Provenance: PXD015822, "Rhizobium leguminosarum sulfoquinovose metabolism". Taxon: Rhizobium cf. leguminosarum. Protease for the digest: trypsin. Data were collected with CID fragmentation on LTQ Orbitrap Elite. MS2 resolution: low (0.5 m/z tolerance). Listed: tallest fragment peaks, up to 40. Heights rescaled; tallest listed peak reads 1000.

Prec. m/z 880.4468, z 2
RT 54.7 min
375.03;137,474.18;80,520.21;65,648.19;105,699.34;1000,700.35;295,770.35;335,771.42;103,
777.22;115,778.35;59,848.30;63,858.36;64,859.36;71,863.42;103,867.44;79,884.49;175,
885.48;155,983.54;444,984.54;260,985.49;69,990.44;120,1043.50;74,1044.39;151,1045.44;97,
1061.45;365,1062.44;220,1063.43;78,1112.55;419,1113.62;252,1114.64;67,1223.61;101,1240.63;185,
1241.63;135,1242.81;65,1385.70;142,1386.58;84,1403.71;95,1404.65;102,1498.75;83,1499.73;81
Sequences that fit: {"LAGDYQEVNAPQVLDK": 0.99}
Modified residues: none
Formula: C77H122N20O27
Calculated monoisotopic mass: 1758.8788 Da
Explained intensity: 91%
Bonds covered: 10 of 15
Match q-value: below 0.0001
Stretches of unproven order: L1-D4, P11-Q12, D15-K16
Identified fragments: {"y3": 375.03, "y4": 474.18, "b5": 520.21, "b6": 648.19, "y6": 699.34, "y6 isotope": 700.35, "y7": 770.35, "y7 isotope": 771.42, "b7": 777.22, "b7 isotope": 778.35, "a8": 848.30, "b8-H2O": 858.36, "b8-NH3": 859.36, "y8-NH3": 867.44, "y8": 884.49, "y9": 983.54, "y9 isotope": 984.54, "b9": 990.44, "b10-H2O": 1043.50, "b10-NH3": 1044.39, "b10-NH3 isotope": 1045.44, "b10": 1061.45, "b10 isotope": 1062.44, "y10": 1112.55, "y10 isotope": 1113.62, "y11-NH3": 1223.61, "y11": 1240.63, "y11 isotope": 1241.63, "b13 or y12-H2O": 1385.70, "y12": 1403.71, "y12 isotope": 1404.65, "b14": 1498.75, "b14 isotope": 1499.73}